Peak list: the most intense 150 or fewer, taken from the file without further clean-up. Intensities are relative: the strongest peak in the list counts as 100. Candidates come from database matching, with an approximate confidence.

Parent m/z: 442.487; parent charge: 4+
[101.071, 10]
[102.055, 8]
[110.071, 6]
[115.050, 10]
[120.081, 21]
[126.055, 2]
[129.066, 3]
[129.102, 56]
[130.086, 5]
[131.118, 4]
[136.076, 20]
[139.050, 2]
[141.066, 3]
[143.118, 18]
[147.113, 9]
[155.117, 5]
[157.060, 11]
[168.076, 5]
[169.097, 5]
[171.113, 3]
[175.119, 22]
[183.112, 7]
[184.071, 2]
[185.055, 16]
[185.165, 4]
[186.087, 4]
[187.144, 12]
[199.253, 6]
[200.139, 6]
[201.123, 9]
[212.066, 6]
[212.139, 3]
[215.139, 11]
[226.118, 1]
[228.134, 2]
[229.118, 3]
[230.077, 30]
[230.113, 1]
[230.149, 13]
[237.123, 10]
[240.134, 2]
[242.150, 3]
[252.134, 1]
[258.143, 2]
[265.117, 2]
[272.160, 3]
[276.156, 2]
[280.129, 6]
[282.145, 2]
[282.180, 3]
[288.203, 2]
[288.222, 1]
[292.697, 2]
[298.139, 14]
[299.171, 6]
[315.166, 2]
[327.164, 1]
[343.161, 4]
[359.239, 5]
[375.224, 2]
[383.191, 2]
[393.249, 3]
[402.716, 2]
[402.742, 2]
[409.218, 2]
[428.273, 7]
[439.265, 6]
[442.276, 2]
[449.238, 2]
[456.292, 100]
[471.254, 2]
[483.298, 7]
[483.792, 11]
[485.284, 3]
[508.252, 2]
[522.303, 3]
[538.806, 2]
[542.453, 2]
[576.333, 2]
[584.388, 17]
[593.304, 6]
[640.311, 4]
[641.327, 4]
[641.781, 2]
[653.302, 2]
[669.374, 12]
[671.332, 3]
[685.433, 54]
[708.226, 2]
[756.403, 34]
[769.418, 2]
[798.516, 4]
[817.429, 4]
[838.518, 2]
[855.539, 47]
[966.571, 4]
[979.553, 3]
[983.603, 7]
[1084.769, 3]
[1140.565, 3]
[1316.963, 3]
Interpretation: TYTLDPPPLKEHVEK
Match probability: 90%
Mods: none | Monoisotopic mass: 1765.9251 Da | Matched intensity: 16% | Bonds covered: 8 of 14 | Protein: NADH dehydrogenase [ubiquinone] 1 beta subcomplex subunit 3 (G4VBY8) | Organism: Schistosoma mansoni
Fragment ions: 102.055 immonium E, 110.071 immonium H, 129.102 y1-H2O, 130.086 y1-NH3, 136.076 immonium Y, 147.113 y1, 237.123 a2, 258.143 y2-H2O, 265.117 b2, 276.156 y2, 375.224 y3, 538.806 y9++, 641.327 y5, 769.418 y6, 979.553 y8

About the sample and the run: Material from Schistosoma mansoni was analysed. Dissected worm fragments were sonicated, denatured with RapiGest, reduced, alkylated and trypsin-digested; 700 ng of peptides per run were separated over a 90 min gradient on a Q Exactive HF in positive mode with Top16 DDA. Sample conditions: material: esophageal fragment of adult worm; time: adult, 45 days after mouse infection. The digestion used trypsin. Mass spectrometer used: Q Exactive HF.